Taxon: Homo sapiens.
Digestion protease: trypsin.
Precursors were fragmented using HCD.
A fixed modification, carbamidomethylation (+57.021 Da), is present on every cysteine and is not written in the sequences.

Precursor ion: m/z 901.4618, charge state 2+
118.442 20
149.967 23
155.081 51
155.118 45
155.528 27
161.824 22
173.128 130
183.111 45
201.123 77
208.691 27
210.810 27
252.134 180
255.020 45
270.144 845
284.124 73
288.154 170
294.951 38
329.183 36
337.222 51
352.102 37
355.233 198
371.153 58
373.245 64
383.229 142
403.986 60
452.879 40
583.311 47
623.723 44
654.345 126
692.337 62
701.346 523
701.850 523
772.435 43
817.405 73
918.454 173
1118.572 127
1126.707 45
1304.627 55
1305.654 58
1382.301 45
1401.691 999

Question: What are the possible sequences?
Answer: LSSIPGESLTYASTTFK
Match confidence: very strong
Alternative assignments: none in contention

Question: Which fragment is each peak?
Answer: 583.311 -> y5; 654.345 -> y6; 817.405 -> y7; 918.454 -> y8; 1118.572 -> y10; 1304.627 -> y12; 1401.691 -> y13; 701.346 -> y13^2+; 201.123 -> b2; 288.154 -> b3; 692.337 -> y13-H2O^2+; 183.111 -> b2-H2O; 270.144 -> b3-H2O; 383.229 -> b4-H2O; 173.128 -> a2; 155.081 -> int PG; 284.124 -> int PGE; 371.153 -> int PGES; 701.850 -> y13^2+ iso1